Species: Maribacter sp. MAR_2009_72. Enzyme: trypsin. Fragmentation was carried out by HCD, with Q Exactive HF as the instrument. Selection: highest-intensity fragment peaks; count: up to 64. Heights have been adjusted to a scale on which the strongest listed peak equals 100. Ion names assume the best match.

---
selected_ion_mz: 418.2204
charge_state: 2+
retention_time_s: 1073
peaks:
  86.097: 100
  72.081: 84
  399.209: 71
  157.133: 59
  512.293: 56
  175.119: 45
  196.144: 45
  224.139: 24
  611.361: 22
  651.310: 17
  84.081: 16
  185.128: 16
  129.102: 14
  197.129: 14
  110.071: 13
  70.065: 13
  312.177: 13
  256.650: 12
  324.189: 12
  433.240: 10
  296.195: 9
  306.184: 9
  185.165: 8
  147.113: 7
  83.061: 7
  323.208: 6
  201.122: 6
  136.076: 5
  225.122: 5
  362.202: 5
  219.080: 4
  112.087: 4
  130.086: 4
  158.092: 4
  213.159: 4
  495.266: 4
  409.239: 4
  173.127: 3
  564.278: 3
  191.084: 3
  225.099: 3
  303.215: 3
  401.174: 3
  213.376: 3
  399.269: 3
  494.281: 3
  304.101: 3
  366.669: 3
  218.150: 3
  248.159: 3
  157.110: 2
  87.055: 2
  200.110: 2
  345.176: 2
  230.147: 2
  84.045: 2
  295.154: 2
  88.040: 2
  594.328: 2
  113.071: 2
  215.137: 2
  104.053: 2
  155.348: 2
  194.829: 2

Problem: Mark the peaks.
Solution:
mz,ion
147.113,y1
248.159,y2
362.202,y3
433.240,y4
564.278,y5
651.310,y6
185.128,b2
129.102,y1-H2O
130.086,y1-NH3
230.147,y2-H2O
345.176,y3-NH3
157.133,a2
84.081,Imm-K-NH3
86.097,Imm-L/I
87.055,Imm-N
104.053,Imm-M

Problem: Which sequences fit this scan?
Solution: ALSMANTK
Probability correct: 99%
Close rivals: n/a

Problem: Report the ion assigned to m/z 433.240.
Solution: The signal at m/z 433.240 is annotated y4: the last 4 residues (ANTK), charge 1+.

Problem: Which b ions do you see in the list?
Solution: b2.

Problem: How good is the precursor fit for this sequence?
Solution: The m/z calculates to 418.2207, so the error is -0.8 ppm.

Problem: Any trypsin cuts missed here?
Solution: No missed cleavages.